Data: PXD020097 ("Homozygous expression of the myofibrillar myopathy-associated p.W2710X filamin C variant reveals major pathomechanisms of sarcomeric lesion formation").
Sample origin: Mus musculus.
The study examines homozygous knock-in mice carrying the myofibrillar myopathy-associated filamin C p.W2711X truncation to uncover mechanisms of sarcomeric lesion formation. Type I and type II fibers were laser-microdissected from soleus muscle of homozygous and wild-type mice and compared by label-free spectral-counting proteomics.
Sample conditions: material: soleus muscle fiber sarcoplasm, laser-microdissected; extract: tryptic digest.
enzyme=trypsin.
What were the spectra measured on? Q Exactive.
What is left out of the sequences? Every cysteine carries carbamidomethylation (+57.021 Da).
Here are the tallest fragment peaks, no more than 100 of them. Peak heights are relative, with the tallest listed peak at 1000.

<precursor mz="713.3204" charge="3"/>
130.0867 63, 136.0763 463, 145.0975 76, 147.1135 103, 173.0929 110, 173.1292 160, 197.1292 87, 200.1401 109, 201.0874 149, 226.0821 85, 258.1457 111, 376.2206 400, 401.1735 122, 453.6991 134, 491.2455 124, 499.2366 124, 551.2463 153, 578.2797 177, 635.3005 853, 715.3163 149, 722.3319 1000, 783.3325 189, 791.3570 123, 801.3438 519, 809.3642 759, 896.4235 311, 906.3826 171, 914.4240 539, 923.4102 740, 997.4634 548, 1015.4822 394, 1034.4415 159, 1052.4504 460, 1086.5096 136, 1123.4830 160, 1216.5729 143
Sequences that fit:
1. KDSGYYSLTAENSSGSDTQK, probability 0.99
Calculated monoisotopic mass: 2136.9447 Da
Protein: Titin (Ttn, A2ASS6)
Neutral mass: 2136.939 Da
Order taken from the database: K1-Y5, Y6-S7, T18-Q19
Labelled peaks: 147.1135 y1, 376.2206 y3, 491.2455 y4, 578.2797 y5, 635.3005 y6, 722.3319 y7, 809.3642 y8, 923.4102 y9, 1052.4504 y10, 1123.4830 y11, 551.2463 b5, 801.3438 b7, 401.1735 b7(2+), 914.4240 b8, 1015.4822 b9, 1086.5096 b10, 130.0867 y1-NH3, 258.1457 y2-NH3, 791.3570 y8-H2O, 906.3826 y9-NH3, 453.6991 y9-NH3(2+), 1034.4415 y10-H2O, 783.3325 b7-H2O, 896.4235 b8-H2O, 997.4634 b9-H2O, 499.2366 b9-H2O(2+), 145.0975 int. TA-CO, 173.0929 int. TA, 201.0874 int. AE, 136.0763 imm(Y)